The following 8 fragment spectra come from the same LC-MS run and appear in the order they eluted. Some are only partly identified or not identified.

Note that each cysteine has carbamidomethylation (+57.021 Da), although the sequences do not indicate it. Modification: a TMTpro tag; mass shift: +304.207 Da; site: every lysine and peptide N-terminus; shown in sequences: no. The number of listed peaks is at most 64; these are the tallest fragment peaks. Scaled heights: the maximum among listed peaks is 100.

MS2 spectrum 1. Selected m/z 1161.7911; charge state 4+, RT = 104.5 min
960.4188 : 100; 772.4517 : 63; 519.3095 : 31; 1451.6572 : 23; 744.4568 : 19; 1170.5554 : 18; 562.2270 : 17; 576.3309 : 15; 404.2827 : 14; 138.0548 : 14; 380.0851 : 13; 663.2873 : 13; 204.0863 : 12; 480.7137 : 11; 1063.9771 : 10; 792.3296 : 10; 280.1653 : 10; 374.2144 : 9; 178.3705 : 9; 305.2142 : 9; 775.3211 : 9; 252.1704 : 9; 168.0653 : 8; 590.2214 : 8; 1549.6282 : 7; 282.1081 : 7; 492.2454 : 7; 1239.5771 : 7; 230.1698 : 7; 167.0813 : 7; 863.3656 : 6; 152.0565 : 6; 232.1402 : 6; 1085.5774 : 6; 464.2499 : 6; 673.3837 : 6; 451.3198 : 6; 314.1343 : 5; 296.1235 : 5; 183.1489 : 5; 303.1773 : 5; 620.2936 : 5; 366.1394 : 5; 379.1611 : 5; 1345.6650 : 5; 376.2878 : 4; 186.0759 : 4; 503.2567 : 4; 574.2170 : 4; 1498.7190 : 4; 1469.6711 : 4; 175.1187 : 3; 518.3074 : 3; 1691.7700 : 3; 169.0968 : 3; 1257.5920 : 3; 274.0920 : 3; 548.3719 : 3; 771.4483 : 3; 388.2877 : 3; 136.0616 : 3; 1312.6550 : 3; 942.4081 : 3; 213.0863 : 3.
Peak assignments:
  169.0968 internal PA
  175.1187 y1
  213.0863 internal PD
  232.1402 y2
  296.1235 internal PSE-H2O
  303.1773 y3
  305.2142 whole tag
  314.1343 internal PSE
  374.2144 y4
  376.2878 a1
  380.0851 internal PDS(ph)
  404.2827 b1
  480.7137 y9++
  503.2567 y5
  519.3095 b2
  574.2170 internal PSEME
  576.3309 b3
  590.2214 internal PDS(ph)PI
  620.2936 y12-H3PO4++
  663.2873 y6
  673.3837 b4
  744.4568 a5
  772.4517 b5
  775.3211 y14++
  792.3296 y7
  863.3656 y8
  942.4081 y9-H2O
  960.4188 y9
  1085.5774 b8
  1170.5554 y11
  1239.5771 y12-H3PO4
  1312.6550 b20++
  1345.6650 b10
  1451.6572 y14-H3PO4
  1498.7190 b24++
  1549.6282 y14
  1691.7700 b14
Peptide: VDGPVPSEMESSGN(deam)GTKDNLGNSNVPDS(ph)PIPAECEAAGR
Estimated confidence: likely, 80%

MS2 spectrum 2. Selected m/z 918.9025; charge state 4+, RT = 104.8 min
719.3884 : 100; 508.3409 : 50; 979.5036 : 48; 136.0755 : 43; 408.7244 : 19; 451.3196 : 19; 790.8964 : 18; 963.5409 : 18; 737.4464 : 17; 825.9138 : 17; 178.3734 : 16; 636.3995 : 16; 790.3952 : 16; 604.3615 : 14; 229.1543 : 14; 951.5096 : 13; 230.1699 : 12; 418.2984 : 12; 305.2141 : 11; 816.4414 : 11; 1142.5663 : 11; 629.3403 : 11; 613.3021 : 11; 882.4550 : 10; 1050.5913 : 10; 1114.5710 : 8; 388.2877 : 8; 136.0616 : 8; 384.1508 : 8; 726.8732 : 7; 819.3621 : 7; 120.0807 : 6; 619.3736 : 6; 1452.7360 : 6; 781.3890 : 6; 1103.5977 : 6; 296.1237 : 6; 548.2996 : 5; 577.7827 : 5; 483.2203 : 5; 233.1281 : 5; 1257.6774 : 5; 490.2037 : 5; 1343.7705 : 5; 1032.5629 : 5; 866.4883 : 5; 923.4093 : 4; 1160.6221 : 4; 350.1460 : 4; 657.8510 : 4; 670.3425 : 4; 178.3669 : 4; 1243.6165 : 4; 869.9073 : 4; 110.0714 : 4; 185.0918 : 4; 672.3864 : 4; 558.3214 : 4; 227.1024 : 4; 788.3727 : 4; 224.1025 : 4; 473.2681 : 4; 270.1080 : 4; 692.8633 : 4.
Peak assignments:
  136.0755 imm. Y
  227.1024 internal PE
  305.2141 whole tag
  418.2984 b1
  451.3196 y1
  473.2681 y6-H2O++
  508.3409 y2
  604.3615 b3
  619.3736 y3-NH3
  629.3403 y10-H3PO4++
  636.3995 y3
  657.8510 y11-H3PO4++
  719.3884 b4
  737.4464 y4
  816.4414 b5
  866.4883 y5
  951.5096 a6
  963.5409 y6
  979.5036 b6
  1032.5629 y7-H3PO4
  1103.5977 y8-H3PO4
  1114.5710 a7
  1142.5663 b7
  1160.6221 y9-H3PO4
  1243.6165 b8
  1257.6774 y10-H3PO4
Peptide: LGEDPYYTENGGGQGYS(ph)SGPGAS(ph)PETQGK selected as M+1
Estimated confidence: possible, 40%
Not ruled out: LGEDPYYTENGGGQGYSS(ph)GPGAS(ph)PETQGK selected as M+1 (unlikely, 35%); LGEDPYYTENGGGQGY(ph)SSGPGAS(ph)PETQGK selected as M+1 (unlikely, 10%); LGEDPYYT(ph)ENGGGQGYSSGPGAS(ph)PETQGK selected as M+1 (unlikely, 5%)

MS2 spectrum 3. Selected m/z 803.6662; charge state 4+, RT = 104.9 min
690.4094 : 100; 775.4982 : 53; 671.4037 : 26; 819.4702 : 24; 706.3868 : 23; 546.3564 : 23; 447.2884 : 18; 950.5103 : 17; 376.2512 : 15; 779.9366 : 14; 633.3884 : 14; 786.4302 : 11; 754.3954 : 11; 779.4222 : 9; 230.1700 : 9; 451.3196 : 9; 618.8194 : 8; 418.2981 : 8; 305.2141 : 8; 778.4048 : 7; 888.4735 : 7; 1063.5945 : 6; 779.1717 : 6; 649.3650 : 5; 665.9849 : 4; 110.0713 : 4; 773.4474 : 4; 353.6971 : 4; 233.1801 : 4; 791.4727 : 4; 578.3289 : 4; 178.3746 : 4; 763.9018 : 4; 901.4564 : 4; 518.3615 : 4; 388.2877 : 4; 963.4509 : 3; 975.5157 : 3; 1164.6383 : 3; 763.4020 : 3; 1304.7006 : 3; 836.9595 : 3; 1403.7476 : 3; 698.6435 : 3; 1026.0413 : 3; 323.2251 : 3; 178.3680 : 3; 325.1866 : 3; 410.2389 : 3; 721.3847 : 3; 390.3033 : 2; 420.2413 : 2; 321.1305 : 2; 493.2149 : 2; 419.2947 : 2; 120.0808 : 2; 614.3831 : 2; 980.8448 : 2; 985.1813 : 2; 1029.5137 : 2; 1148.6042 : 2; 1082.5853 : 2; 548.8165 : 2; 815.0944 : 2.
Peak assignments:
  110.0713 imm. H
  305.2141 whole tag
  390.3033 a1
  418.2981 b1
  451.3196 y1
  578.3289 b2
  614.3831 y2
  649.3650 b3
  671.4037 y3
  706.3868 b4
  721.3847 b11-H3PO4++
  773.4474 internal PKQD
  778.4048 b12-H3PO4++
  779.1717 p-H3PO4++++
  779.4222 p-H3PO4++++ iso1
  779.9366 y8++
  786.4302 y4
  791.4727 a5
  819.4702 b5
  836.9595 y9++
  888.4735 internal PKQDN(deam)
  901.4564 y5
  950.5103 b6
  975.5157 y12-H3PO4++
  1026.0413 y13-H3PO4++
  1029.5137 y6
  1063.5945 b7
  1082.5853 y14-H3PO4++
  1164.6383 b8
  1304.7006 b10-H3PO4
Peptide: LCAGIMITAS(ph)HNPKQDN(deam)GYK
Estimated confidence: probable, 90%

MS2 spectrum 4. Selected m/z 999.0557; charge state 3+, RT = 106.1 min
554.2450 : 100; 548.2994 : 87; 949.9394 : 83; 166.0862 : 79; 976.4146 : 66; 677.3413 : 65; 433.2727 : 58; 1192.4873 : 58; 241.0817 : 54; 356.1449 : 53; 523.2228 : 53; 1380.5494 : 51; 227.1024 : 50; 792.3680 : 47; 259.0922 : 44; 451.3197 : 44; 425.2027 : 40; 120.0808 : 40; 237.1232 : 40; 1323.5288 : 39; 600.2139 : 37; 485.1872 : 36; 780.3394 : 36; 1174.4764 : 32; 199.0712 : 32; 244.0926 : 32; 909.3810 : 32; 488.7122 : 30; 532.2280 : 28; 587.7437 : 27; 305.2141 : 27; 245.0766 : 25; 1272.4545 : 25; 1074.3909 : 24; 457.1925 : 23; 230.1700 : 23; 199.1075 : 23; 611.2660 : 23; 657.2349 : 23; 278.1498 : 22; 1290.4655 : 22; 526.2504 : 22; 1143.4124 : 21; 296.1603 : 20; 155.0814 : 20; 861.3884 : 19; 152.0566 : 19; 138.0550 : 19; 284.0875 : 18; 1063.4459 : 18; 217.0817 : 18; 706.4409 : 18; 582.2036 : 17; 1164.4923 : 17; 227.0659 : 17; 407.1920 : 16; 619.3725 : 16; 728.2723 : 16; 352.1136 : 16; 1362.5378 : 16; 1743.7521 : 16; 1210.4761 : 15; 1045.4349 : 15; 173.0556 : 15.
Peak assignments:
  120.0808 imm. F
  166.0862 y1
  237.1232 y2
  244.0926 internal DGA
  278.1498 internal PPT-H2O
  296.1603 internal PPT
  305.2141 whole tag
  356.1449 internal EEP
  425.2027 internal PPTE
  433.2727 b1
  457.1925 internal PTEE
  485.1872 internal EEPE
  548.2994 b2
  554.2450 internal PPTEE
  600.2139 internal PEEED
  657.2349 internal PEEEDG
  677.3413 b3
  792.3680 b4
  861.3884 b5-H3PO4
  976.4146 b6-H3PO4
  1063.4459 b7-H3PO4
  1074.3909 b6
  1143.4124 b7-H2O
  1192.4873 b8-H3PO4
  1272.4545 b8-H2O
  1290.4655 b8
  1323.5288 y12
  1380.5494 b10-H3PO4
Peptide: QDEDS(ph)DSEMGPPTEEPEEEDGAAF
Estimated confidence: confident, 99%

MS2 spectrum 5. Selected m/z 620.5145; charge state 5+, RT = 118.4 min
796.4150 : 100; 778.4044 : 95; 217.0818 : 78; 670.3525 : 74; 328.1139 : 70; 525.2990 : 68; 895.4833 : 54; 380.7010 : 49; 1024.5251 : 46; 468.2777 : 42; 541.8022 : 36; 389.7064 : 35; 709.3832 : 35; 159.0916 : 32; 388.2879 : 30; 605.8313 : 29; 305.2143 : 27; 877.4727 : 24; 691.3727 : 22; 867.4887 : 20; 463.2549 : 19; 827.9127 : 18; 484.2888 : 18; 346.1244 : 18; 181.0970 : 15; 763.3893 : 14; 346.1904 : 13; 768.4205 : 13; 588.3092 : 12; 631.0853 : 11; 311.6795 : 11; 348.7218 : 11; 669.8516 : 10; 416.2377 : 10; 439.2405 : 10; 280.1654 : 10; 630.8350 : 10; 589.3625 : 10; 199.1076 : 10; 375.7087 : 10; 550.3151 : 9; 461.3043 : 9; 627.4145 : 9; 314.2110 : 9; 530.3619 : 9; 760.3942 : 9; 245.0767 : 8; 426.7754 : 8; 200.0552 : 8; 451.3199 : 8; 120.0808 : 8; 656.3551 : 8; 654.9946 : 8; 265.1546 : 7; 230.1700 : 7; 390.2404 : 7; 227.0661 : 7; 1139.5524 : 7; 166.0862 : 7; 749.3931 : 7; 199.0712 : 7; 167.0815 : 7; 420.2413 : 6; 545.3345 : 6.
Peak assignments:
  120.0808 imm. F
  159.0916 imm. W
  166.0862 y1
  265.1546 y2
  305.2143 whole tag
  420.2413 b1
  426.7754 b2++
  463.2549 y4
  484.2888 b3++
  541.8022 b4++
  545.3345 y7++
  605.8313 b5++
  627.4145 internal PPK
  670.3525 b6++
  763.3893 b7++
  827.9127 b8++
Peptide: DKDDQEWESTS(ph)PPKPTVF
Estimated confidence: likely, 70%
Not ruled out: DKDDQEWES(ph)TSPPKPTVF (unlikely, 20%); DKDDQEWEST(ph)SPPKPTVF (unlikely, 5%)

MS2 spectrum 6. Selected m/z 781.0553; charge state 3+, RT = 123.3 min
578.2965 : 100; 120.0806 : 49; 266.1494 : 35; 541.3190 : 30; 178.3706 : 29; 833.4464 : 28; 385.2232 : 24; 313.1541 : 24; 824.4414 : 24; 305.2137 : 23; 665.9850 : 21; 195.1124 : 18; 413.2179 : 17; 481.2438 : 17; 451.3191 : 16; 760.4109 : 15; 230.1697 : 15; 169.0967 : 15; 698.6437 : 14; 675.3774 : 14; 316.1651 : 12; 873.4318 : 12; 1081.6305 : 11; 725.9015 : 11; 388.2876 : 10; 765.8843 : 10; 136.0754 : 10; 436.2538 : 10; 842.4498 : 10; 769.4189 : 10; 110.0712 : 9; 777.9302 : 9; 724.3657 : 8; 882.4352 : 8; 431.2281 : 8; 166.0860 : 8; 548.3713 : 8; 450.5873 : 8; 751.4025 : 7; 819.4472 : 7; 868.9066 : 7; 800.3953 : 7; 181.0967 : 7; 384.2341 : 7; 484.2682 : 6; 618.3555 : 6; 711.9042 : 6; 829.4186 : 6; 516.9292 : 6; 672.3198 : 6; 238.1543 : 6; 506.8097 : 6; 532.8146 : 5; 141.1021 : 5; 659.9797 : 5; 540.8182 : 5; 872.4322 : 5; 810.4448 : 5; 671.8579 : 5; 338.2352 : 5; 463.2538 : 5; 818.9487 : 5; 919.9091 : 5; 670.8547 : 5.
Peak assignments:
  120.0806 imm. F
  141.1021 internal PA-CO
  166.0860 y1
  169.0967 internal PA
  195.1124 internal PP
  266.1494 internal PPA
  305.2137 whole tag
  313.1541 y2
  316.1651 internal PAF
  413.2179 internal PPAF
  436.2538 b1
  481.2438 y4
  506.8097 b4++
  541.3190 b5-H3PO4++
  578.2965 y5
  618.3555 b7-H3PO4++
  675.3774 b8-H3PO4++
  724.3657 b8++
  725.9015 b9-H3PO4++
  765.8843 b9-H2O++
  769.4189 b10-H3PO4++
  833.4464 b11-H3PO4++
  873.4318 b11-H2O++
  882.4352 b11++
  1081.6305 b5-H3PO4
Peptide: MGSKS(ph)PGNTSQPPAFF
Estimated confidence: confident, 98%

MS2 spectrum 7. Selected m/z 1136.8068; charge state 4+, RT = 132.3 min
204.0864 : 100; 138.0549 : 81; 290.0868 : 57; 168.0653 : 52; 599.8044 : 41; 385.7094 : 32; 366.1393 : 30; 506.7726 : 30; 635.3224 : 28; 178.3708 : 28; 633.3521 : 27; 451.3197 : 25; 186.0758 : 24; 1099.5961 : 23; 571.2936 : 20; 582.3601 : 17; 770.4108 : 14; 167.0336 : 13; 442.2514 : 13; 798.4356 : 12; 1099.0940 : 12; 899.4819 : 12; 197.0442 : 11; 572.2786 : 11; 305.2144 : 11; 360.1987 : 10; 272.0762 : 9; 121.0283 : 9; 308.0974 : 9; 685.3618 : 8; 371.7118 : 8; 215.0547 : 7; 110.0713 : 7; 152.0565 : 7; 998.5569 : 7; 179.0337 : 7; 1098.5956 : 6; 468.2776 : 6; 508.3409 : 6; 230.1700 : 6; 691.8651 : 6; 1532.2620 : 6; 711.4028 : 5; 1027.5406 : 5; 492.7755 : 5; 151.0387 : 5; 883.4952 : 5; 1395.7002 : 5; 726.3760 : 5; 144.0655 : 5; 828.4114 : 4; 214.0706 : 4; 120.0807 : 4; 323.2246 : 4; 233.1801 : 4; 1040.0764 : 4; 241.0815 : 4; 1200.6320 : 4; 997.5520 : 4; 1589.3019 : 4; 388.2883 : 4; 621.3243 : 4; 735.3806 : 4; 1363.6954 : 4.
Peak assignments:
  110.0713 imm. H
  305.2144 whole tag
  385.7094 b5++
  442.2514 b6++
  451.3197 y1
  506.7726 b7++
  571.2936 b8++
  582.3601 y2
  599.8044 b9++
  633.3521 b4
  635.3224 b10++
  691.8651 b11++
  711.4028 y3
  726.3760 b12-H2O++
  735.3806 b12++
  770.4108 b5
  798.4356 y4
  828.4114 b14++
  883.4952 b6
  899.4819 y5
  1027.5406 y6
  1395.7002 y22-H3PO4++
  1532.2620 y25-H3PO4++
Peptide: GVGDHLEEGALSEGPGVELLRVDS(ph)TEEINEQTSEMK selected as M+1
Estimated confidence: possible, 60%
Not ruled out: GVGDHLEEGALSEGPGVELLRVDST(ph)EEINEQTSEMK selected as M+1 (unlikely, 25%)

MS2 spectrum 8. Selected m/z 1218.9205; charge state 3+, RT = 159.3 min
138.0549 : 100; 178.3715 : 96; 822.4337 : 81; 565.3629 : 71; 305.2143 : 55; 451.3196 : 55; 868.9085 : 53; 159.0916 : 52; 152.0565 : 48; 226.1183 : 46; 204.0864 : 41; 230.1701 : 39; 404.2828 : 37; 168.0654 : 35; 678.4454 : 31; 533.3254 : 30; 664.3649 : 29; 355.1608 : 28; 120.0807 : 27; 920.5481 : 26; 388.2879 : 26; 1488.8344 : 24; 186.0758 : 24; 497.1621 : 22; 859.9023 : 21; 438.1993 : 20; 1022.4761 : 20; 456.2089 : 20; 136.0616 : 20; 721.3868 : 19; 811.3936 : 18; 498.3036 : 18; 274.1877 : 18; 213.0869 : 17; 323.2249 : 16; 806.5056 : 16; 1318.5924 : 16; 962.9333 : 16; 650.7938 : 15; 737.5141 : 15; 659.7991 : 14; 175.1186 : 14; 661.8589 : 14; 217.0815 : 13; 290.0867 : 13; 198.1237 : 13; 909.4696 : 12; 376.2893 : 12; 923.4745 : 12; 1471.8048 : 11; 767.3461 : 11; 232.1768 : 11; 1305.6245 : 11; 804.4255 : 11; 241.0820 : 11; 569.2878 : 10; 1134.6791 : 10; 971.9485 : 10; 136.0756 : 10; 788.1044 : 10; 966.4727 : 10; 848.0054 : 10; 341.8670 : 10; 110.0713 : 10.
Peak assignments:
  159.0916 imm. W
  305.2143 whole tag
  355.1608 internal PQE
  376.2893 a1
  404.2828 b1
  451.3196 y1
  456.2089 internal PQET
  533.3254 b2
  565.3629 y2
  664.3649 b3
  678.4454 y3
  721.3868 b4
  804.4255 b5-H2O
  806.5056 y4
  822.4337 b5
  909.4696 b6
  920.5481 y5
  1134.6791 y7
  1471.8048 y10-NH3
  1488.8344 y10
Peptide: VEMGTSS(ph)QNDVDMSWIPQETLNQINK selected as M+2
Estimated confidence: likely, 70%
Not ruled out: VEMGTSS(ph)QN(deam)DVDMSWIPQETLNQINK selected as M+1 (unlikely, 15%); VEMGTSSQNDVDMS(ph)WIPQETLNQINK selected as M+2 (unlikely, 5%)

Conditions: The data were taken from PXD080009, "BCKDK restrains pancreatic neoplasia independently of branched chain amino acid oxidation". The specimen is from Mus musculus. Mouse pancreas tissue from a KRAS G12D PanIN model was analysed to study the role of BCKDK and BCKDH complex loss in pancreatic neoplasia. Phosphopeptides were enriched and quantified with TMT 16-plex labelling. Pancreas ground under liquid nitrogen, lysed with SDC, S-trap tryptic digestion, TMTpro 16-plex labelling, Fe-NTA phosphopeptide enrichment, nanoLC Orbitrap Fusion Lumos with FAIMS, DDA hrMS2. Conditions of this sample: material: pancreas tissue; extract: phosphopeptide enrichment (Fe-NTA). Digestion: trypsin. The fragmentation method was HCD, and the measurements were made on Orbitrap Fusion Lumos.